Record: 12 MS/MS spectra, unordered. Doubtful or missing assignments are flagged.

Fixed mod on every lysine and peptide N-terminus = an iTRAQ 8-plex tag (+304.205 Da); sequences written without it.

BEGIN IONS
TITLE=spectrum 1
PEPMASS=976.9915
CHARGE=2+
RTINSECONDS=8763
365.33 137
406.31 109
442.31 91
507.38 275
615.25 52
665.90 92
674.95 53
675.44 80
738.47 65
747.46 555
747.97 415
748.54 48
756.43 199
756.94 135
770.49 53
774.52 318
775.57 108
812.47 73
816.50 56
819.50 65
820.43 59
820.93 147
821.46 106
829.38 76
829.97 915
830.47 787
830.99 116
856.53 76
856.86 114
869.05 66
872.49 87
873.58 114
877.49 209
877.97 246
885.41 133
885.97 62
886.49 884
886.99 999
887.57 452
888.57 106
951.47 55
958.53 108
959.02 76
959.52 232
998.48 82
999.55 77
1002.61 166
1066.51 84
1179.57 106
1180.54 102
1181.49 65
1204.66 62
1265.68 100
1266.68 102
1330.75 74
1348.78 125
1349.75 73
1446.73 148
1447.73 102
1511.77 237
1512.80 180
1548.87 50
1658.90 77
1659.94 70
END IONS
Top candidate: TTPAVLDSDGSYFLY (confidence 0.99)
Interpreted peaks: b1 406.31 | y3 442.31 | b2 507.38 | b4 675.44 | b5-H2O 756.43 | b5 774.52 | b5 13C 775.57 | y8 951.47 | b7 1002.61 | y9 1066.51 | y10 1179.57 | b9 1204.66 | b11-H2O 1330.75 | b11 1348.78 | y13 1446.73 | y13 13C 1447.73 | b12 1511.77 | b12 13C 1512.80 | b13 1658.90 | b13 13C 1659.94

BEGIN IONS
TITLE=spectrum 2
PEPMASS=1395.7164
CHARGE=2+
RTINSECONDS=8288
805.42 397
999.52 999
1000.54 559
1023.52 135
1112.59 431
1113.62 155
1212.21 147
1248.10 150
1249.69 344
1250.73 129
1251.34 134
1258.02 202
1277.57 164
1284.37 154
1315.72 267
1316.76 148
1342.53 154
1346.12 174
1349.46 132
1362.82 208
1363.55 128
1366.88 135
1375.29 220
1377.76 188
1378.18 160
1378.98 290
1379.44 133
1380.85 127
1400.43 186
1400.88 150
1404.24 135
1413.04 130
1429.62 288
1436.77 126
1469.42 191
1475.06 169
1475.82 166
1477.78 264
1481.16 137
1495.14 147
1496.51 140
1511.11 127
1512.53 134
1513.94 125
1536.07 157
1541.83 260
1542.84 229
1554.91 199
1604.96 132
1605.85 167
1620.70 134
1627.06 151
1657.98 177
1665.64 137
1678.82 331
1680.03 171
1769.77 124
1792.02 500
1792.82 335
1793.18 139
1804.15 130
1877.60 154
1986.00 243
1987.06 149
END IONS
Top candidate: EQQN(+0.98)AFYEILHLPNLNEEQR (confidence 0.70); alternatively EQ(+0.98)QNAFYEILHLPNLNEEQR (confidence 0.10); alternatively EQQ(+0.98)NAFYEILHLPNLNEEQR (confidence 0.05)
Interpreted peaks under the best match: b4 805.42 | y8 999.52 | y8 13C 1000.54 | b6 1023.52 | y9 1112.59 | y9 13C 1113.62 | y10 1249.69 | y10 13C 1250.73 | b8 1315.72 | b8 13C 1316.76 | y11 1362.82 | y12 1475.82 | b10 1541.83 | b10 13C 1542.84 | y13 1604.96 | b11 1678.82 | b12 1792.02 | b12 13C 1792.82 | y16 or b14-NH3 1986.00

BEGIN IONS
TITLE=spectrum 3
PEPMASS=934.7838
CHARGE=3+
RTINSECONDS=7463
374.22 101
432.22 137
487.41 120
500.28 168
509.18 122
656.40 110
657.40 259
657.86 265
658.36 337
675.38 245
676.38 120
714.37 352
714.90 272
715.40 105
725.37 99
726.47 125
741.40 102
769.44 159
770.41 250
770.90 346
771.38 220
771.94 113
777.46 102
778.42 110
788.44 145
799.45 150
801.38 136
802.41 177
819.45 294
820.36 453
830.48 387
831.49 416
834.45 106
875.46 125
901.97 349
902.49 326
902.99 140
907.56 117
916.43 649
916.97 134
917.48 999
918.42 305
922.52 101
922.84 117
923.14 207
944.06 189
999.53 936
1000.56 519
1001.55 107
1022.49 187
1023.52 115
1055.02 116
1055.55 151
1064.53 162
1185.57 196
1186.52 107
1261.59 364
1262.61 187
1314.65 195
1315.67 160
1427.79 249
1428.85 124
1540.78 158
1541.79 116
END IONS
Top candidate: EQQNAFYEILN(+0.98)M(+15.99)PNLNEEQR selected as M+1 (confidence 0.85)
Interpreted peaks: y3 432.22 | y8^2 500.28 | y5 675.38 | y5 13C 676.38 | b9^2 714.37 | y6-H2O 770.41 | b10^2 770.90 | y6 788.44 | b11-H2O^2 819.45 | b5 875.46 | b12^2 901.97 | y7 902.49 | y8 999.53 | y8 13C 1000.56 | b6 1022.49 | b6 13C 1023.52 | b15-H2O^2 1055.02 | b7 or b17^2 1185.57 | y10 1261.59 | y10 13C 1262.61 | b8 1314.65 | b8 13C 1315.67 | b9 1427.79 | b9 13C 1428.85 | b10 1540.78 | b10 13C 1541.79

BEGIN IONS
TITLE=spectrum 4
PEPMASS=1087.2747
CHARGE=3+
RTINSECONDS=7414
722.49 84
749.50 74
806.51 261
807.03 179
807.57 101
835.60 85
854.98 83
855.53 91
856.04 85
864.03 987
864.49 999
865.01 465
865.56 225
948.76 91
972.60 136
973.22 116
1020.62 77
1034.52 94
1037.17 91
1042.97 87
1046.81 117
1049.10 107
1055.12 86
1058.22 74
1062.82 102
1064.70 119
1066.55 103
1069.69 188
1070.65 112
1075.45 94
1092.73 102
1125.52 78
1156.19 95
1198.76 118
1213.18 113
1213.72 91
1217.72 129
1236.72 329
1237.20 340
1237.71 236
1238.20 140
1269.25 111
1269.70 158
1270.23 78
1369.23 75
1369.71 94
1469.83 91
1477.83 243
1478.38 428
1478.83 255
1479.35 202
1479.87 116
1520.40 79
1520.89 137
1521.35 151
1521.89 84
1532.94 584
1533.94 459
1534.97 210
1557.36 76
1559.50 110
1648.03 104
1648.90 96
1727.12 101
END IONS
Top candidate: NGFIQSLKDDPSQ(+0.98)SANLLAEAK (confidence 0.55); alternatively NGFIQSLKDDPSQSANLLAEAK selected as M+1 (confidence 0.15); alternatively N(+0.98)GFIQSLKDDPSQSANLLAEAK (confidence 0.10)
Interpreted peaks under the best match: y4 722.49 | b9^2 806.51 | y5 835.60 | b10^2 864.03 | b5 864.49 | y6 948.76 | b13^2 1020.62 | b14-H2O^2 1055.12 | y7 1062.82 | b7 1064.70 | y17^2 1198.76 | b17^2 1213.18 | b18^2 1269.70 | b20^2 1369.71 | b10 1727.12

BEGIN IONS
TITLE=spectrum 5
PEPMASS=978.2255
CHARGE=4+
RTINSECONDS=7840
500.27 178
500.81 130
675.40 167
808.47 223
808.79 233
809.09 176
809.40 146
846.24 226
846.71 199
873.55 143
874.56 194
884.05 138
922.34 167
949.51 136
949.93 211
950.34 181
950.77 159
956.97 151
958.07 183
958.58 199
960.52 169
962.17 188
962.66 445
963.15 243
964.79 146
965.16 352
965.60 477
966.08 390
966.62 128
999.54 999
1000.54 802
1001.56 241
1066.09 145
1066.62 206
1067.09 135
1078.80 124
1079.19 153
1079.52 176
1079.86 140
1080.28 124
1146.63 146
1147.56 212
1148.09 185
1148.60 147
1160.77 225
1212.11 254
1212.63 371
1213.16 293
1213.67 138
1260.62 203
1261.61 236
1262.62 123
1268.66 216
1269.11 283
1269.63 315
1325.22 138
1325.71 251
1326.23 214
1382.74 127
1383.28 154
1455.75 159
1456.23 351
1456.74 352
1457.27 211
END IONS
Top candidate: ADNNFNKEQQN(+0.98)AFYEILN(+0.98)M(+15.99)PNLNEEQR (confidence 0.10); alternatively ADN(+0.98)NFNKEQQNAFYEILN(+0.98)M(+15.99)PNLNEEQR (confidence 0.05); alternatively ADNN(+0.98)FNKEQQNAFYEILN(+0.98)M(+15.99)PNLNEEQR (confidence 0.05); alternatively ADNNFN(+0.98)KEQQNAFYEILN(+0.98)M(+15.99)PNLNEEQR (confidence 0.05)
Interpreted peaks under the best match: y8^2 500.27 | y5 675.40 | y13^2 808.79 | b11^2 956.97 | y8 or y16^2 999.54 | b13^2 1066.09 | y9 1146.63 | b14^2 1147.56 | b15^2 1212.11 | y10 1261.61 | y10 13C 1262.62 | b16^2 1269.11 | b17^2 1325.22 | b18^2 1382.74 | b19^2 1456.23

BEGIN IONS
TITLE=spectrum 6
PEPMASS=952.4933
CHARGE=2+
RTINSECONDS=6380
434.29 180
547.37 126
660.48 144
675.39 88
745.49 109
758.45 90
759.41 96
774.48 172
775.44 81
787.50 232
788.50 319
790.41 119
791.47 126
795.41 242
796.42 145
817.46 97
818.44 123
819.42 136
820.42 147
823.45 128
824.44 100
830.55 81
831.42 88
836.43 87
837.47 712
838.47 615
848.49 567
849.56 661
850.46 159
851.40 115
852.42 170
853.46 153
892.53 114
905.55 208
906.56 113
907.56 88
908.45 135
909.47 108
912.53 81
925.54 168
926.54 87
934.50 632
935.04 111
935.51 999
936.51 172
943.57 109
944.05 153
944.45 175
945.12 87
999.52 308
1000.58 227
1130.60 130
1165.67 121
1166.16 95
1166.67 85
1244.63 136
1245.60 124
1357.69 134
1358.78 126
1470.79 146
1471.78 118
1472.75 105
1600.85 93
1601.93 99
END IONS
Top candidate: EILNMPNLNEEQR (confidence 0.99)
Interpreted peaks: b1 434.29 | b2 547.37 | b3 660.48 | y5 675.39 | b4 774.48 | b4 13C 775.44 | y6 788.50 | b5 905.55 | b5 13C 906.56 | p-H2O^2 943.57 | y8 999.52 | y8 13C 1000.58 | y9 1130.60 | y10 1244.63 | y10 13C 1245.60 | y11 1357.69 | y11 13C 1358.78 | y12 1470.79 | y12 13C 1471.78

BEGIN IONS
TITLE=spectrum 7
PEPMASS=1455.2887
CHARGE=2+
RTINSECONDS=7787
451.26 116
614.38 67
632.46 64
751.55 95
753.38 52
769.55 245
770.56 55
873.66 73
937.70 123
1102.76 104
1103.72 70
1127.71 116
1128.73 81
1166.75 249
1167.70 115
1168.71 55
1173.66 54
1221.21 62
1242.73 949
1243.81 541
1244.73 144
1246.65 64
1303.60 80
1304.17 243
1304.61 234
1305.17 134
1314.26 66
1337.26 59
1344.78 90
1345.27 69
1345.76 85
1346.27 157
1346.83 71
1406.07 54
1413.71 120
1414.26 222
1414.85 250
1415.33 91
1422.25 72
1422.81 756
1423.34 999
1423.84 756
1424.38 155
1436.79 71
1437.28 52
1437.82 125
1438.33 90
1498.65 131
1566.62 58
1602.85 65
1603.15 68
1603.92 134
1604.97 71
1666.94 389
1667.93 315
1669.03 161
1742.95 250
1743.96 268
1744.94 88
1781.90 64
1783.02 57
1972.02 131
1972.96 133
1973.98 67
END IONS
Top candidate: IITHPNFN(+0.98)GNTLDNDIM(+15.99)LIK selected as M+1 (confidence 0.40); alternatively IITHPNFN(+0.98)GN(+0.98)TLDNDIM(+15.99)LIK (confidence 0.25); alternatively IITHPN(+0.98)FN(+0.98)GNTLDNDIM(+15.99)LIK (confidence 0.15)
Interpreted peaks under the best match: y1 451.26 | b3-H2O 614.38 | b3 632.46 | b4-H2O 751.55 | b4 769.55 | b4 13C 770.56 | y5 937.70 | b7 1127.71 | b7 13C 1128.73 | y7 1166.75 | y7 13C 1167.70 | b8 1242.73 | b8 13C 1243.81 | b10 1413.71 | y12 1666.94 | y12 13C 1667.93 | b13 1742.95 | b13 13C 1743.96 | y13 1781.90 | y13 13C 1783.02 | b15 1972.02 | b15 13C 1972.96

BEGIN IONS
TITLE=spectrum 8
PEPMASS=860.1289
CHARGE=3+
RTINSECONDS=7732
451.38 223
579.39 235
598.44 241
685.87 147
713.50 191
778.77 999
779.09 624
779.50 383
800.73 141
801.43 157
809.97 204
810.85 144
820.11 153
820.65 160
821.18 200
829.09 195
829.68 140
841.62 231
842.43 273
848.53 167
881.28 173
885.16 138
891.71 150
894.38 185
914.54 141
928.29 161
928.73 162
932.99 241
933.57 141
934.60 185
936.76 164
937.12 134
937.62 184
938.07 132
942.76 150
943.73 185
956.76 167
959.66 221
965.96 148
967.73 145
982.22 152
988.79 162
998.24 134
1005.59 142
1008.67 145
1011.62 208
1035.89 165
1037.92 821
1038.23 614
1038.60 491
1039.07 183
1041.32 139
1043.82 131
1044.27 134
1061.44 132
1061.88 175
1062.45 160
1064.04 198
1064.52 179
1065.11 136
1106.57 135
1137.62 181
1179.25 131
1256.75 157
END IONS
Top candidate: VHYPVAWVNTM(+15.99)VFDFK selected as M+1 (confidence 0.90)
Interpreted peaks: y1 451.38 | b7^2 579.39 | y2 598.44 | b9^2 685.87 | y3 713.50 | b4 801.43 | b11^2 809.97 | b13^2 932.99 | y13^2 937.62 | y5 959.66 | b15^2 1064.04 | y6 1106.57 | b8 1256.75

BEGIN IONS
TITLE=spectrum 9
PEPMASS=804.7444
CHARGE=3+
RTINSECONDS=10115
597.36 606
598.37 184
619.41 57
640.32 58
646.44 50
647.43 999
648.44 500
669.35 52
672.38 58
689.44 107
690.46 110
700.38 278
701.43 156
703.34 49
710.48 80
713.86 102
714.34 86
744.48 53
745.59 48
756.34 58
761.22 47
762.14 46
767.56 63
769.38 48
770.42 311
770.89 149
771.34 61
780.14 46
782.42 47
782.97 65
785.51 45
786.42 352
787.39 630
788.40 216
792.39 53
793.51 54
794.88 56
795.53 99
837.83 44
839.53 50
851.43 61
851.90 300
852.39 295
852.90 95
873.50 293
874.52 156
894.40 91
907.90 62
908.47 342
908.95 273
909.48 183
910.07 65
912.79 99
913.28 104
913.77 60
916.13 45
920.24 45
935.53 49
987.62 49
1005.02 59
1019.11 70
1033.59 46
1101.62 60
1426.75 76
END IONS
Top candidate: WNEWLN(+0.98)YDIYIPDLPR (confidence 0.80); alternatively WN(+0.98)EWLNYDIYIPDLPR (confidence 0.05)
Interpreted peaks under the best match: y5 597.36 | y5 13C 598.37 | y11^2 690.46 | y6 710.48 | b8^2 713.86 | b9^2 770.42 | b10^2 851.90 | y7 873.50 | y7 13C 874.52 | b11^2 908.47 | b5 1033.59 | y9 1101.62 | b8 1426.75

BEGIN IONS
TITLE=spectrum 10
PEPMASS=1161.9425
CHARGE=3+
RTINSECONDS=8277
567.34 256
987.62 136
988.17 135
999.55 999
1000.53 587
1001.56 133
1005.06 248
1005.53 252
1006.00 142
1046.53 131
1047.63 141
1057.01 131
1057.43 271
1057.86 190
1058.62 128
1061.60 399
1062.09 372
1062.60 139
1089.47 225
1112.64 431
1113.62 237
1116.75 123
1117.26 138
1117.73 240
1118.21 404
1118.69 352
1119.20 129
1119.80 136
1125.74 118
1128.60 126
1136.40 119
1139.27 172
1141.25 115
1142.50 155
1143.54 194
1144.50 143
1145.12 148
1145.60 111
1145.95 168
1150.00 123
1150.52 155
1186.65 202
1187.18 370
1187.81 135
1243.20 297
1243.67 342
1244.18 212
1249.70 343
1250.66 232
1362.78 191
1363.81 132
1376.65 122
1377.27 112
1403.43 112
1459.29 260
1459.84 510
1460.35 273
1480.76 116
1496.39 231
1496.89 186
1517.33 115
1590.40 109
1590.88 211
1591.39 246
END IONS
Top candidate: FN(+0.98)KEQQNAFYEILHLPNLNEEQR (confidence 0.55); alternatively FNKEQQN(+0.98)AFYEILHLPNLNEEQR (confidence 0.10); alternatively FNKEQQ(+0.98)NAFYEILHLPNLNEEQR (confidence 0.10); alternatively FNKEQ(+0.98)QNAFYEILHLPNLNEEQR (confidence 0.10)
Interpreted peaks under the best match: b2 567.34 | y8 999.55 | y8 13C 1000.53 | b11^2 1005.06 | b12^2 1061.60 | y9 1112.64 | y9 13C 1113.62 | b13^2 1118.21 | b14^2 1186.65 | y20^2 or b15^2 1243.20 | y10 1249.70 | y10 13C 1250.66 | y11 1362.78 | y11 13C 1363.81 | y21^2 1459.29 | b21^2 1591.39

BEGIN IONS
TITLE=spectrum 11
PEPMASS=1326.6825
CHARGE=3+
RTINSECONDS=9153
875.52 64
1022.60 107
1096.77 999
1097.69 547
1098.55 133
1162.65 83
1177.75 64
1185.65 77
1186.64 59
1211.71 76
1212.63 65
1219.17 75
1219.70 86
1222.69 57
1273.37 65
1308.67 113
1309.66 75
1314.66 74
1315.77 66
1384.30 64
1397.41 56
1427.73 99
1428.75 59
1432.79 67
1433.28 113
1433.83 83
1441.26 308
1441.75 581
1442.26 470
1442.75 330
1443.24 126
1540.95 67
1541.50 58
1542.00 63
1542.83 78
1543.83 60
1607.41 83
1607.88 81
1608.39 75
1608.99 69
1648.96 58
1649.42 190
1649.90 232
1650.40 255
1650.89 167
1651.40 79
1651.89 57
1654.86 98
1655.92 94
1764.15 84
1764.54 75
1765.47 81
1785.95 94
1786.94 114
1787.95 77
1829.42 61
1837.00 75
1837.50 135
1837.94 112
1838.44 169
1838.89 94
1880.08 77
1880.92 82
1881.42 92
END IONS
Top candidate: EQQNAFYEILNMPNLNEEQRN(+0.98)GFIQ(+0.98)SLK (confidence 0.45); alternatively EQQNAFYEILNMPNLN(+0.98)EEQRN(+0.98)GFIQSLK (confidence 0.10); alternatively EQQNAFYEILNMPN(+0.98)LNEEQRN(+0.98)GFIQSLK (confidence 0.10); alternatively EQQNAFYEILNMPNLNEEQ(+0.98)RN(+0.98)GFIQSLK (confidence 0.10)
Interpreted peaks under the best match: b5 875.52 | b6 1022.60 | y16^2 or y25^3 1096.77 | y7 1097.69 | y7 13C 1098.55 | y17^2 1162.65 | b7 1185.65 | b7 13C 1186.64 | y18^2 1219.70 | b8 1314.66 | b8 13C 1315.77 | y21^2 1397.41 | b9 1427.73 | b9 13C 1428.75 | b21^2 1441.26 | b10 1540.95 | y11-H2O 1607.88 | b11 1654.86 | b11 13C 1655.92 | y27-H2O^2 or b27^2 1764.15 | b12 1785.95 | b12 13C 1786.94

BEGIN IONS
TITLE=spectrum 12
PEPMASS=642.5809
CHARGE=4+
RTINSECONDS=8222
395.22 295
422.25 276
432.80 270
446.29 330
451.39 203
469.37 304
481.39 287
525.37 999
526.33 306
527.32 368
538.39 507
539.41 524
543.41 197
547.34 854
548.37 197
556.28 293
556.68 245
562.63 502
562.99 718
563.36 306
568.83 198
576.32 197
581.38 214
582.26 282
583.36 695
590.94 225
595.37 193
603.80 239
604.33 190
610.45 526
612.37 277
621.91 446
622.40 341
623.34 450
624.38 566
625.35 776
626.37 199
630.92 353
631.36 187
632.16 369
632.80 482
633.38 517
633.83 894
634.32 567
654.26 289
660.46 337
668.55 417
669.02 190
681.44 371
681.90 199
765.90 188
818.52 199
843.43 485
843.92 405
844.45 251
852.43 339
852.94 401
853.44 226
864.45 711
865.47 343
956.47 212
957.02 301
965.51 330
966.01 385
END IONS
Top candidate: GYLPEPVTVTWN(+0.98)SGTLTN(+0.98)GVR (confidence 0.80); alternatively GYLPEPVTVTWNSGTLTN(+0.98)GVR selected as M+1 (confidence 0.05)
Interpreted peaks under the best match: y4 446.29 | b2 525.37 | b2 13C 526.33 | y5 547.34 | y5 13C 548.37 | y11^2 603.80 | a3 610.45 | y12^2 654.26 | y6 660.46 | b10^2 681.44 | y8 818.52 | y16^2 852.43 | b5 864.45 | b5 13C 865.47 | y18^2 965.51

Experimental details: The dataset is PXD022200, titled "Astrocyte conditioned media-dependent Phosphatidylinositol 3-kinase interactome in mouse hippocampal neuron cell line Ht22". The analysed material came from Mus musculus. Recorded for this sample: strain: Ht22; material: cells; extract: PI3K p85 immunoprecipitate; mixed channels: astrocyte conditioned media x3, cell-free media x3, blocking-peptide negative control. Enzymatic digestion was performed using trypsin. The peptide ions were fragmented by CID; the mass spectrometer was Orbitrap Fusion. Fragments were measured at unit resolution, so match them within 0.5 m/z.